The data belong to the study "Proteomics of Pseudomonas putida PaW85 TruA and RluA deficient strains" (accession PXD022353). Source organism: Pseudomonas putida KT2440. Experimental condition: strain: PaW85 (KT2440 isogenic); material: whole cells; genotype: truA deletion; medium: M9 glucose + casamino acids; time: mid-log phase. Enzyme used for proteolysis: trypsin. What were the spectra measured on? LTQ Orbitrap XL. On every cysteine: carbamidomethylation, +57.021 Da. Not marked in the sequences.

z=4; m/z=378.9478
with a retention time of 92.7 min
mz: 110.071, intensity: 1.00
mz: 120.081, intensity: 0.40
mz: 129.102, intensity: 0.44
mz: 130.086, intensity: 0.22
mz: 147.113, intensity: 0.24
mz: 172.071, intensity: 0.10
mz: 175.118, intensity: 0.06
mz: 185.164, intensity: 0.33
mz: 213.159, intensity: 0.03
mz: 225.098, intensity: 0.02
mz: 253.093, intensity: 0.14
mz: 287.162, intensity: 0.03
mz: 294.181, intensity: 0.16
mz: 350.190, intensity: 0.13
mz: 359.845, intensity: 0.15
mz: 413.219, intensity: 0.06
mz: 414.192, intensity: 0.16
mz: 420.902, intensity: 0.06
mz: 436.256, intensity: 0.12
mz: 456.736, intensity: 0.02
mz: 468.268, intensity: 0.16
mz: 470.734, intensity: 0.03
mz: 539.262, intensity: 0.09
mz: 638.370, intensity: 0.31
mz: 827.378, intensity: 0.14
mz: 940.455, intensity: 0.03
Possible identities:
1. DHFRDVGLHAAFK (prob. 0.99)
Monoisotopic mass: 1511.7633 Da
Error: -0.8 ppm
Explained intensity: 77%
Cleavages seen: 7 of 12
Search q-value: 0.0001
Protein: DNA-directed RNA polymerase subunit beta (rpoB, Q88QP2)
Location: 46-58
Organism: Pseudomonas putida
Precursor neutral mass: 1511.762 Da
Stretches of unproven order: F3-G7
Peak assignments:
mz: 110.071, intensity: 1.00, id: imm. H
mz: 120.081, intensity: 0.40, id: imm. F
mz: 129.102, intensity: 0.44, id: y_1-H2O
mz: 130.086, intensity: 0.22, id: y_1-NH3
mz: 147.113, intensity: 0.24, id: y_1
mz: 172.071, intensity: 0.10, id: ?
mz: 175.118, intensity: 0.06, id: ?
mz: 185.164, intensity: 0.33, id: ?
mz: 213.159, intensity: 0.03, id: ?
mz: 225.098, intensity: 0.02, id: a_2
mz: 253.093, intensity: 0.14, id: b_2
mz: 287.162, intensity: 0.03, id: y_5^2
mz: 294.181, intensity: 0.16, id: y_2
mz: 350.190, intensity: 0.13, id: y_12^4
mz: 359.845, intensity: 0.15, id: b_9^3
mz: 413.219, intensity: 0.06, id: ?
mz: 414.192, intensity: 0.16, id: b_7^2
mz: 420.902, intensity: 0.06, id: y_11^3
mz: 436.256, intensity: 0.12, id: y_4
mz: 456.736, intensity: 0.02, id: ?
mz: 468.268, intensity: 0.16, id: ?
mz: 470.734, intensity: 0.03, id: b_8^2
mz: 539.262, intensity: 0.09, id: b_9^2
mz: 638.370, intensity: 0.31, id: ?
mz: 827.378, intensity: 0.14, id: b_7
mz: 940.455, intensity: 0.03, id: b_8